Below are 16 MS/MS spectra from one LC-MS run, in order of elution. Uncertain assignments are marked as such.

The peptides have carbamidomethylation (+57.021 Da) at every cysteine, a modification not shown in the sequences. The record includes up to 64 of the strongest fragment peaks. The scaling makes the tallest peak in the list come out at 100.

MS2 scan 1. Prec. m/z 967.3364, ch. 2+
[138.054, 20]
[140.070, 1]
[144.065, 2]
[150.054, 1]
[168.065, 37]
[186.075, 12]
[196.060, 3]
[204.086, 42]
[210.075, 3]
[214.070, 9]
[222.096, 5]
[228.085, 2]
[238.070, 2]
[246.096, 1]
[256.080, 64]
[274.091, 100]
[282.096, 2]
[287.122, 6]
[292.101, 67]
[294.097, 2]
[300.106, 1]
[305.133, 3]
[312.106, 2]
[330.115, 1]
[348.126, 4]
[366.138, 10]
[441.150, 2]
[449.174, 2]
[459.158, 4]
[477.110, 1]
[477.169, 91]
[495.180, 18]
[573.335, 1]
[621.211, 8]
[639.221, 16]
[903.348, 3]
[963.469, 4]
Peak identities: no assignments
Putative IDs: no peptide assigned

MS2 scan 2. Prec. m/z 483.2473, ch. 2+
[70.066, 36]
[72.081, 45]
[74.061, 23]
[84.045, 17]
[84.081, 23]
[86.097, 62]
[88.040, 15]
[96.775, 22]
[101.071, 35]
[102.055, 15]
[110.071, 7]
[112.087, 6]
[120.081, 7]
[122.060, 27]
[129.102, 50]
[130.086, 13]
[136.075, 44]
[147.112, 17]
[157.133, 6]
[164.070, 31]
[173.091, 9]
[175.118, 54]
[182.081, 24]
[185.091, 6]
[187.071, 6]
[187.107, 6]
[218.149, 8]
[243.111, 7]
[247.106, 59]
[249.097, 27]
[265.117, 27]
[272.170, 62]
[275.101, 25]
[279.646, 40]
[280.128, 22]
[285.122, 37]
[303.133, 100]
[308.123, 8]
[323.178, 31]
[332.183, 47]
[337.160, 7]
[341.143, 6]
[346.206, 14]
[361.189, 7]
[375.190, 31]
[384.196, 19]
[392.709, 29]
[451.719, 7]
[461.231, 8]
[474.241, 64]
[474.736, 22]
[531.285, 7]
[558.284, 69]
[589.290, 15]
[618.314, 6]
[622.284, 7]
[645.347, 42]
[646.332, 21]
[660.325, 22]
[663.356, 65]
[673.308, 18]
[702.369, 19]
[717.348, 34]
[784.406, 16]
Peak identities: no assignments
Putative IDs: no peptide assigned

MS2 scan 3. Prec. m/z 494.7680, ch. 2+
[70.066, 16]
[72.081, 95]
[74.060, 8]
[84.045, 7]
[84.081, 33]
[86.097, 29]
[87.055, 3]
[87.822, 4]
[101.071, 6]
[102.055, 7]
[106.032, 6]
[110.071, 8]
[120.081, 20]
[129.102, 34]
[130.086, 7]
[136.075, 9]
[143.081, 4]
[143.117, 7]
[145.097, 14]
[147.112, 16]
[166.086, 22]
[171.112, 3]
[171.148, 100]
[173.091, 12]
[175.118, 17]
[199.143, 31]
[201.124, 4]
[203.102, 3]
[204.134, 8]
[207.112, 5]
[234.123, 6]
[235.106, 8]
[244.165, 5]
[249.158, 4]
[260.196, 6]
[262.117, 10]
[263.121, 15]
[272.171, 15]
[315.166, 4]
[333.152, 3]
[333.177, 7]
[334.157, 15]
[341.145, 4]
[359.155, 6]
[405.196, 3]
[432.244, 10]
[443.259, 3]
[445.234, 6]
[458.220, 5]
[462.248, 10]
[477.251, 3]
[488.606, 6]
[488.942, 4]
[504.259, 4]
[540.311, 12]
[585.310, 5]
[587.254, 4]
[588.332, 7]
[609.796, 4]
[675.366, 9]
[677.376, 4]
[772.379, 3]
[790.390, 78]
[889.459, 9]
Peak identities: no assignments
Putative IDs: no reliable match

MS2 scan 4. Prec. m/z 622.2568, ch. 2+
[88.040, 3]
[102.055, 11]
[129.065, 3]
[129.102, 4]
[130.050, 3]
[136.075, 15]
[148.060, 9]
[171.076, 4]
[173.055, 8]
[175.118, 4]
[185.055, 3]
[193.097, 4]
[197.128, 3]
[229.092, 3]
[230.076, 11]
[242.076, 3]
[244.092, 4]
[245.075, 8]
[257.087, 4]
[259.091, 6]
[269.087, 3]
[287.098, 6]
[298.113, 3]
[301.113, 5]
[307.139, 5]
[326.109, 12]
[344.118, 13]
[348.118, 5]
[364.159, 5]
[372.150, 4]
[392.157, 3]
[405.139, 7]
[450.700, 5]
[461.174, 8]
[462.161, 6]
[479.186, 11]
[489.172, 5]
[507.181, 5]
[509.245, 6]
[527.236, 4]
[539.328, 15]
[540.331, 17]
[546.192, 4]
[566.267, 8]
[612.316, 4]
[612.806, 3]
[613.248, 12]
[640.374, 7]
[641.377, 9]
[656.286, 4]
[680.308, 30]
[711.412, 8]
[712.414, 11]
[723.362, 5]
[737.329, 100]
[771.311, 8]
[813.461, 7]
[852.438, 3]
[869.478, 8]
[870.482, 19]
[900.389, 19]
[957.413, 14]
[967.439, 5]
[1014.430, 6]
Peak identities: no assignments
Putative IDs: no peptide assigned

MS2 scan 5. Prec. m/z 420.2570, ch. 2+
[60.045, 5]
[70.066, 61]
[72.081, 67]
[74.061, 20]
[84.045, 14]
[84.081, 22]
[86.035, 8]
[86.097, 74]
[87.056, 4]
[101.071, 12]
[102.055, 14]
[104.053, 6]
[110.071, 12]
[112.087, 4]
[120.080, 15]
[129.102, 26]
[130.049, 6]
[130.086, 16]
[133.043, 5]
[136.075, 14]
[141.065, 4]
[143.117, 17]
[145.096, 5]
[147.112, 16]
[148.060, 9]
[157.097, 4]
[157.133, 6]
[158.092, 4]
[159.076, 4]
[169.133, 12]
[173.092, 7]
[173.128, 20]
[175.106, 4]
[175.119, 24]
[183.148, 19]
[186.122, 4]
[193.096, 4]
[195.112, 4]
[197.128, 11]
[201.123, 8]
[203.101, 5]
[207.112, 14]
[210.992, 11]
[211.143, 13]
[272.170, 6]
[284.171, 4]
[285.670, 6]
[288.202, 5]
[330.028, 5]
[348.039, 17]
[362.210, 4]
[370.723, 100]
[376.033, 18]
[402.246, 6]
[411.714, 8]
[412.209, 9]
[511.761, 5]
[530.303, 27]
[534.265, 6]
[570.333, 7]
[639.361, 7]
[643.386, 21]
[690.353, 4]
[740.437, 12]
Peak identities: no assignments
Putative IDs: unidentified

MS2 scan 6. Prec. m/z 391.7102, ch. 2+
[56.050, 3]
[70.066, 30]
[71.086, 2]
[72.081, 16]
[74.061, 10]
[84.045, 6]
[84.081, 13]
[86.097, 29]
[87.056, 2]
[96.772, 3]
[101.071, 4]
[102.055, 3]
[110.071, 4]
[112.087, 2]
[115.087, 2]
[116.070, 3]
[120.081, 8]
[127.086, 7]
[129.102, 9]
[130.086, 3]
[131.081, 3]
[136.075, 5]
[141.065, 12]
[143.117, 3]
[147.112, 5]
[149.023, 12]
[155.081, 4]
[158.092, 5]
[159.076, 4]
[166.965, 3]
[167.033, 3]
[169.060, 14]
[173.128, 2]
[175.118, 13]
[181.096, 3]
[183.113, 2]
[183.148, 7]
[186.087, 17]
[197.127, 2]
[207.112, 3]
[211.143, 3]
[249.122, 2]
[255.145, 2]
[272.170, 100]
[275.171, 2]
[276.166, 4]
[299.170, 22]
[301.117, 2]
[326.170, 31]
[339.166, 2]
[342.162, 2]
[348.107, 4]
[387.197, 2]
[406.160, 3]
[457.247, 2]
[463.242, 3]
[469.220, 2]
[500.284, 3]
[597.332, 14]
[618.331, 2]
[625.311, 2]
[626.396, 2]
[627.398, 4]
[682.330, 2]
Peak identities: no assignments
Putative IDs: not identified

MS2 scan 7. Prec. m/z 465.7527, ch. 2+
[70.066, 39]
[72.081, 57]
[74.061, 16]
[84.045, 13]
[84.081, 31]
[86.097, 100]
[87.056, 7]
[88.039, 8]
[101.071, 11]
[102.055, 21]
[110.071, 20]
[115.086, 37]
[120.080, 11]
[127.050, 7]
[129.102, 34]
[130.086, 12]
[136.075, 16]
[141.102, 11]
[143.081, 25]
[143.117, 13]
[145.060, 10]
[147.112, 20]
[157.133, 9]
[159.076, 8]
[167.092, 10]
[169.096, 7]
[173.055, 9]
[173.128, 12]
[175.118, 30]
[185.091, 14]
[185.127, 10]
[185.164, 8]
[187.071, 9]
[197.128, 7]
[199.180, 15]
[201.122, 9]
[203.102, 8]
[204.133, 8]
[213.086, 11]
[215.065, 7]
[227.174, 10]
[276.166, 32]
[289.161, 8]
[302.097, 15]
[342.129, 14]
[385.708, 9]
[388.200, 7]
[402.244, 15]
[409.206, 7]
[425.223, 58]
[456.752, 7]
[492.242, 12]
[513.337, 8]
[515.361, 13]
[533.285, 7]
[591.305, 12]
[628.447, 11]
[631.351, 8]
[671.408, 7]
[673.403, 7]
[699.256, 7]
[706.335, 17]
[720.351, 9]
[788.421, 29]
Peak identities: no assignments
Putative IDs: no confident match

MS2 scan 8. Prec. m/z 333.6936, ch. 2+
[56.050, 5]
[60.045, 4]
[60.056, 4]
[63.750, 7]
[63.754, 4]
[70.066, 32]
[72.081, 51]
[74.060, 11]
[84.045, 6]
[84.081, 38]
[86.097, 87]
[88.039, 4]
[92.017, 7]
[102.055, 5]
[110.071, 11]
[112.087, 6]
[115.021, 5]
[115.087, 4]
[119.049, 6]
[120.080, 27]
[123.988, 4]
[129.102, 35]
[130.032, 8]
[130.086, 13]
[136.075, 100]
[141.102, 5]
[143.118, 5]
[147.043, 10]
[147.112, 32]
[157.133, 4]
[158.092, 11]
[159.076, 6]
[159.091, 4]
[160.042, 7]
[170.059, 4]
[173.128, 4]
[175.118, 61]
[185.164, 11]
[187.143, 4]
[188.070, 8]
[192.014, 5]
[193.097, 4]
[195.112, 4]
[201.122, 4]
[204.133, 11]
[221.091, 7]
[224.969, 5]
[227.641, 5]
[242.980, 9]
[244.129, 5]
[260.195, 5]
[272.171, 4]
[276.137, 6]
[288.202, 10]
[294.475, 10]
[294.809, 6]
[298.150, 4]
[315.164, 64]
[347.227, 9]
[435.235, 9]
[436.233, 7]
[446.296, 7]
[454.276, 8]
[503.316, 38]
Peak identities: no assignments
Putative IDs: none found

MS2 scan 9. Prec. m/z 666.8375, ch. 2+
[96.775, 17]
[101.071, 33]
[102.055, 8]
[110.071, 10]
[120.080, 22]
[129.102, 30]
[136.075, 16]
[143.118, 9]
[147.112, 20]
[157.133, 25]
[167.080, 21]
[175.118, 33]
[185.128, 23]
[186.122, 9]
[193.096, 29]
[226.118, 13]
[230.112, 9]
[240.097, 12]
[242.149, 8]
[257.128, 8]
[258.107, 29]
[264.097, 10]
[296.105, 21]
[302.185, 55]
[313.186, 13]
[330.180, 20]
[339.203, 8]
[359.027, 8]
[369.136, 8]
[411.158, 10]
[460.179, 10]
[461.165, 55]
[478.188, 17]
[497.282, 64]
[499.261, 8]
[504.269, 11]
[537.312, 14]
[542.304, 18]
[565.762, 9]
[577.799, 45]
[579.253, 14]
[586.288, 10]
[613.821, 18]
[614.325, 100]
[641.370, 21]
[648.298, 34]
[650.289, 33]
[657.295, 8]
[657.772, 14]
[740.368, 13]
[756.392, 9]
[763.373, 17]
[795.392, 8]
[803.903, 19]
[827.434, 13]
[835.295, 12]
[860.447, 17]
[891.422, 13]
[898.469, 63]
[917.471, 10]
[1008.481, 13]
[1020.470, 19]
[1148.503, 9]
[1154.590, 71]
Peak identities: no assignments
Putative IDs: unassigned

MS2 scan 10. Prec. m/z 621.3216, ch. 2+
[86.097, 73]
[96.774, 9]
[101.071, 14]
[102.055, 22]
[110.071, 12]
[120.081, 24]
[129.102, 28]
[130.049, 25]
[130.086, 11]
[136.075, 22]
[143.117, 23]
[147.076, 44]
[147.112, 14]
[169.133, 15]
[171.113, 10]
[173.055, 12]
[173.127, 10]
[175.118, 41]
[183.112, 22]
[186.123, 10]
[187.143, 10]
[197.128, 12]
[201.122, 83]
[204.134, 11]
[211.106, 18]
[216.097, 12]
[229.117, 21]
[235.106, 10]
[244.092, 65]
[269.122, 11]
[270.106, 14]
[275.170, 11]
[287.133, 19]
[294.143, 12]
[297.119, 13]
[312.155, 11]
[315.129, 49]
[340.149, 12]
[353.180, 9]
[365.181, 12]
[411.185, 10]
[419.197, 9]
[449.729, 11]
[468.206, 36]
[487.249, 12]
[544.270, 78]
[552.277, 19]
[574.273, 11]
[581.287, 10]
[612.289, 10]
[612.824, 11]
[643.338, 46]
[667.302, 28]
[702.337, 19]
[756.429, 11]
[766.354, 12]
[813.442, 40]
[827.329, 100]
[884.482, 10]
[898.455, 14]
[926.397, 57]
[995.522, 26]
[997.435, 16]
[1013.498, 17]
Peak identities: no assignments
Putative IDs: no peptide assigned
A peptide near this m/z would explain some peaks: GDAAVCDFTER (2+), giving b2 173.055, y1 175.118, b3 244.092, b4 315.129, y4 552.277, y5 667.302, y8 997.435

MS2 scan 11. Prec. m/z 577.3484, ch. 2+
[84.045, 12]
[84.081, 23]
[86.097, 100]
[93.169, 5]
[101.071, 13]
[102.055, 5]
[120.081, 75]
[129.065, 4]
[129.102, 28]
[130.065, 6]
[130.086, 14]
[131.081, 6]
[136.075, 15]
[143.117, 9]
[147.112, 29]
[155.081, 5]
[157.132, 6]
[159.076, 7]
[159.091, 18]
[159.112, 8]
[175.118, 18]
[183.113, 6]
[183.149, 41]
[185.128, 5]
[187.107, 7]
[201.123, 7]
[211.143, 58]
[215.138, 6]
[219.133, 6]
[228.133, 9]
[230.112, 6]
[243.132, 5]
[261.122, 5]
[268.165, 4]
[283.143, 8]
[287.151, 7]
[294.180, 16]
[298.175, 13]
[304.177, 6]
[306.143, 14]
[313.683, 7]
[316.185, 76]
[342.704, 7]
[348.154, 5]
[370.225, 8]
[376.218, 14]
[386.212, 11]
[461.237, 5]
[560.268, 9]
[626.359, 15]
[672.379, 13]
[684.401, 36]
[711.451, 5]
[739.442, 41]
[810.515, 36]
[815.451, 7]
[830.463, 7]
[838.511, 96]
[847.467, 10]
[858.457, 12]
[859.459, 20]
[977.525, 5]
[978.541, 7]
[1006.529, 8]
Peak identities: no assignments
Putative IDs: no peptide assigned

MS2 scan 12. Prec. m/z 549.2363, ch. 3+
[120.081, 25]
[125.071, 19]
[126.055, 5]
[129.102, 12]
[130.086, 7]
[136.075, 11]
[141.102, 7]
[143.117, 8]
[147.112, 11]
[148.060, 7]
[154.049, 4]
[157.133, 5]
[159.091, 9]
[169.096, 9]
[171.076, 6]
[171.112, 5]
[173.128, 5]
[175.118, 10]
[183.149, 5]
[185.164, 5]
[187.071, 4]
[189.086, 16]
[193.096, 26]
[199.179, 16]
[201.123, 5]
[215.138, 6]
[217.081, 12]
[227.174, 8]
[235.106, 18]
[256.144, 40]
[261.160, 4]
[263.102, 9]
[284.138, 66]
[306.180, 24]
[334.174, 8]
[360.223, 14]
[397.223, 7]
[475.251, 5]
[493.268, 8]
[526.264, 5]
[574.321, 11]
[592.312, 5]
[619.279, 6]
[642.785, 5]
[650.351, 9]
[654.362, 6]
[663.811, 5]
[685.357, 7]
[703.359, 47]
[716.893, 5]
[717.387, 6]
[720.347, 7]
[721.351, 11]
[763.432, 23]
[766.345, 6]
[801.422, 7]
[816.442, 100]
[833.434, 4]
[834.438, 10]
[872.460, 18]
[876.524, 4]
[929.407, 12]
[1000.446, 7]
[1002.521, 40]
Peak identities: no assignments
Putative IDs: unknown

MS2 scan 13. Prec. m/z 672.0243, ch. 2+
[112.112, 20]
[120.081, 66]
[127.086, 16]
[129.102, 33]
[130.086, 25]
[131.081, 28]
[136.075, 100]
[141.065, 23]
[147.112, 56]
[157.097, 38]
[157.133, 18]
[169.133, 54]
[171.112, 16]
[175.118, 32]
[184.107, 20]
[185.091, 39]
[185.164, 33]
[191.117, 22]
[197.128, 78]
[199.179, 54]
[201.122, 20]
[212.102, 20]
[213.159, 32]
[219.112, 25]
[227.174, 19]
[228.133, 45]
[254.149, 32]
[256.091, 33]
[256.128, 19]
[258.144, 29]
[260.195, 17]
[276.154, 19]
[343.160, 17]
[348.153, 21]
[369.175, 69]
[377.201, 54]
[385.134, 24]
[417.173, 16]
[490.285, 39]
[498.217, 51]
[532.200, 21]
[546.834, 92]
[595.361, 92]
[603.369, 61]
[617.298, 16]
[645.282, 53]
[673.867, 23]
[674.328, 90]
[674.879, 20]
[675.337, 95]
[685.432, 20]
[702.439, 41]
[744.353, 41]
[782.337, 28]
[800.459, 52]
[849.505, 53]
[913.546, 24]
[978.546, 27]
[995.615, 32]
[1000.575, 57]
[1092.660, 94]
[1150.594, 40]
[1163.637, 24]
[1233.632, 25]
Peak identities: no assignments
Putative IDs: unassigned

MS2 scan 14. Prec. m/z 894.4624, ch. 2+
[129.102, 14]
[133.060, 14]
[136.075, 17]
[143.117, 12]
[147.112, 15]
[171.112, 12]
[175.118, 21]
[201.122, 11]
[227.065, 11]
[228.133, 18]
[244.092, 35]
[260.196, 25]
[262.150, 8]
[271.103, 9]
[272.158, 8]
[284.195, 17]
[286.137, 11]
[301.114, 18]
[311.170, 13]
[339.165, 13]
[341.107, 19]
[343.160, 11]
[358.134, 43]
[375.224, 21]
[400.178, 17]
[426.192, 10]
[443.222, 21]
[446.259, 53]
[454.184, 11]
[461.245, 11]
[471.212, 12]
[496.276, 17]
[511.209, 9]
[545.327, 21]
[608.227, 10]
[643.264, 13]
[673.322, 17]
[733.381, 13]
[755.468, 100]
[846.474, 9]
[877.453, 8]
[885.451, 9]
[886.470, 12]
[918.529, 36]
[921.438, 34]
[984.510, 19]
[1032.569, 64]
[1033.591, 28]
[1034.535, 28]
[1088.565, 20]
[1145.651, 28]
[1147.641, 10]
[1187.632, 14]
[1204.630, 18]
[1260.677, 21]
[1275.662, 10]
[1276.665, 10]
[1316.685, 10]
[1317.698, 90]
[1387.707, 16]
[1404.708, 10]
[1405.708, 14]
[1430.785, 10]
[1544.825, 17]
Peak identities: no assignments
Putative IDs: no reliable match

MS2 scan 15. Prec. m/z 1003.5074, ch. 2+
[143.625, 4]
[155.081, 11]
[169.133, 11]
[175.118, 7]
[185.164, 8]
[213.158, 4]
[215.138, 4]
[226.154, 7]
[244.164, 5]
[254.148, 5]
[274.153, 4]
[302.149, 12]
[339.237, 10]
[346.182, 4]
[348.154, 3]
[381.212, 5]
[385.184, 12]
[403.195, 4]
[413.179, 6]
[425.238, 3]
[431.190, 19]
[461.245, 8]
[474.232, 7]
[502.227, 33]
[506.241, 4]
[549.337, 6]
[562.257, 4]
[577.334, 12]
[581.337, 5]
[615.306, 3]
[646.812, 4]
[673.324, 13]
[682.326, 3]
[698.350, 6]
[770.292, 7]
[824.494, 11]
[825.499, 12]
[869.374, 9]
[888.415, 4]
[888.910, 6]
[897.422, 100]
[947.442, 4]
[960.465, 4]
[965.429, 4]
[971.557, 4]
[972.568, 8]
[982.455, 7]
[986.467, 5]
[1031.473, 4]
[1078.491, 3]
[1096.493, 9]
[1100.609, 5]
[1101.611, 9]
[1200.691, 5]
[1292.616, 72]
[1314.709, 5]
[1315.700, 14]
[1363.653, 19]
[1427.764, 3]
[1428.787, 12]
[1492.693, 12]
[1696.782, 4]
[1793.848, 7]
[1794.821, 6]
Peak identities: no assignments
Putative IDs: unknown

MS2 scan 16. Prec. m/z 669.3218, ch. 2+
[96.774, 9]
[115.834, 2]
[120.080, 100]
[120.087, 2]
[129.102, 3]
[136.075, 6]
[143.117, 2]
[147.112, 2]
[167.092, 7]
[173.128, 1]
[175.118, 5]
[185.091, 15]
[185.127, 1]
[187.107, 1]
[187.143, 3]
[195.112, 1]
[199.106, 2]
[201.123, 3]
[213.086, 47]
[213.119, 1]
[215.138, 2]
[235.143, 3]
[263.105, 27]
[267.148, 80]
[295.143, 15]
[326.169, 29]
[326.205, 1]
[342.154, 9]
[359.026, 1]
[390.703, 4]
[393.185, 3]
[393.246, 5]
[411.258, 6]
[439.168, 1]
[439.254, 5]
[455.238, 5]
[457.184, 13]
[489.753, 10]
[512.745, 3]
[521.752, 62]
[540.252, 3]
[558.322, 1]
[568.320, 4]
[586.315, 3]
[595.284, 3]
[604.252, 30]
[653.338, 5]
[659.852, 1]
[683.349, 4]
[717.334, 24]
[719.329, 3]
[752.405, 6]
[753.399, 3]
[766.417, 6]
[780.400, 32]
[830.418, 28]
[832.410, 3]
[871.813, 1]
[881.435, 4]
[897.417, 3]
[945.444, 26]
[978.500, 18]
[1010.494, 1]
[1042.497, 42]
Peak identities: no assignments
Putative IDs: none found

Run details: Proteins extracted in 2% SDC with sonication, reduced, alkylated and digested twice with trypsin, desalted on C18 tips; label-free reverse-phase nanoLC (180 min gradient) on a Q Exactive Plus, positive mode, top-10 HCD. The sample: organism: Synechococcus; treatment: cyanophage infection. Peptides were produced with trypsin as the protease. Method used for fragmentation: HCD.